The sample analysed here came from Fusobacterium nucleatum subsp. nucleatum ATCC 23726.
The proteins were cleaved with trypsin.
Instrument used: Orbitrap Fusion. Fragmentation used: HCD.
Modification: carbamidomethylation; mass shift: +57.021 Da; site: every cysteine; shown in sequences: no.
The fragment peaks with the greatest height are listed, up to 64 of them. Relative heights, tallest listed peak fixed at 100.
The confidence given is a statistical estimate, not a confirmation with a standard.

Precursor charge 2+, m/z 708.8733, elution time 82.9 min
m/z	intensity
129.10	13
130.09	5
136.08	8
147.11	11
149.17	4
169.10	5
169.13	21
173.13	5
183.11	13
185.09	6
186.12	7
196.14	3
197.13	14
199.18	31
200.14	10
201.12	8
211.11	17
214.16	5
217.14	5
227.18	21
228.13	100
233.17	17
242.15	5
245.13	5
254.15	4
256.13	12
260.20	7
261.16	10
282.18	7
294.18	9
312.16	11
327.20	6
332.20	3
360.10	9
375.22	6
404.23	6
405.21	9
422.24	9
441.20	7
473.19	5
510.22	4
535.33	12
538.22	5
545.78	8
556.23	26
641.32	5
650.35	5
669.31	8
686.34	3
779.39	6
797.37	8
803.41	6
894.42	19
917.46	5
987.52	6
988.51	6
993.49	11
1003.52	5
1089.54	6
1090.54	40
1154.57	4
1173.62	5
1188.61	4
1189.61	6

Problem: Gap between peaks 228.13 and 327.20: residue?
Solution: Taking the difference yields 99.07, in agreement with valine (V), residue mass 99.07.

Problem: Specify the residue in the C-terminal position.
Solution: Lysine, K.

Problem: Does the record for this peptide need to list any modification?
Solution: Negative.

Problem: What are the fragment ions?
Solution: y1 +K at 147.11, y2 +F at 294.18, y3 +Q at 422.24, y4 +I at 535.33, y5 +D at 650.35, y6 +E at 779.39, y7 +D at 894.42, y8 +V at 993.49, y9 +P at 1090.54, y9 2+ at 545.78, y10 +V at 1189.61, b2 +IN at 228.13, b3 +V at 327.20, y1-H2O at 129.10, y1-NH3 at 130.09, y3-H2O at 404.23, y3-NH3 at 405.21, b2-NH3 at 211.11, a2 at 200.14, int VP-CO at 169.13, int VP at 197.13, int IQ-CO at 214.16, int IQ at 242.15, int PVD at 312.16, int DED at 360.10, int PVDE at 441.20, int DEDI at 473.19, int PVDED at 556.23, int PVDEDI at 669.31

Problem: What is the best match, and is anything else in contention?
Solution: INVPVDEDIQFK (prob. 99%)

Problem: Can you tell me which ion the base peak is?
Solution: m/z 228.13 is b2: the first 2 residues (IN), charge 1+.

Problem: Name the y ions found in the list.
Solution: y1, y2, y3, y4, y5, y6, y7, y8, y9 and y10.

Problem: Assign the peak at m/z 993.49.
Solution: For m/z 993.49, the assignment is y8: the last 8 residues (VDEDIQFK), charge 1+.